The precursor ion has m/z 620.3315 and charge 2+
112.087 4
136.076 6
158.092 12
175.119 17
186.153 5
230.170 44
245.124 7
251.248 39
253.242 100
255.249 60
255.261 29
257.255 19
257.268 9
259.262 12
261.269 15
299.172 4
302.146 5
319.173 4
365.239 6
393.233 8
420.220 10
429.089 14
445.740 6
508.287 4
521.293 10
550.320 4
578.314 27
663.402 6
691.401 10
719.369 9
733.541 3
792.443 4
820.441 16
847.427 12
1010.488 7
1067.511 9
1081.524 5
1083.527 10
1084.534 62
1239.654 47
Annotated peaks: y1 +R at 175.119; y3 +GS at 319.173; y4 +T at 420.220; y7 +GLE at 719.369; y8 +Q at 847.427; b1 +[TMT6plex]-Y at 393.233; b2 +Q at 521.293; b3 +G at 578.314; b4 +L at 691.401; b5 +E at 820.441; y1-NH3 at 158.092; y2-NH3 at 245.124; y3-NH3 at 302.146; a1 at 365.239; a3 at 550.320; a4 at 663.402; a5 at 792.443; precursor at 1239.654; int QGL at 299.172; imm R-NH3 at 112.087; imm Y at 136.076; tag ion at 230.170
Best candidate: [TMT6plex]-YQGLETGSR
Probability: 99%
Alternative assignments: -
Chemical formula: C50[13C]4H87N14[15N]O18 | Explained intensity: 40% | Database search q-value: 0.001 | Observed mass: 1238.648 Da | Cleavage: one end was not made by the enzyme

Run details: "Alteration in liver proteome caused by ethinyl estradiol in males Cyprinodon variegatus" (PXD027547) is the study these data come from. The material is from Cyprinodon variegatus. Sample details: run type: fraction series; material: liver; sex: male; TMT mix: 5 ethinyl estradiol 100 ng/L pools and 5 solvent control (DMSO) pools; time: 7 days exposure. Proteins were subjected to digestion with trypsin. Data were collected on LTQ Orbitrap Elite.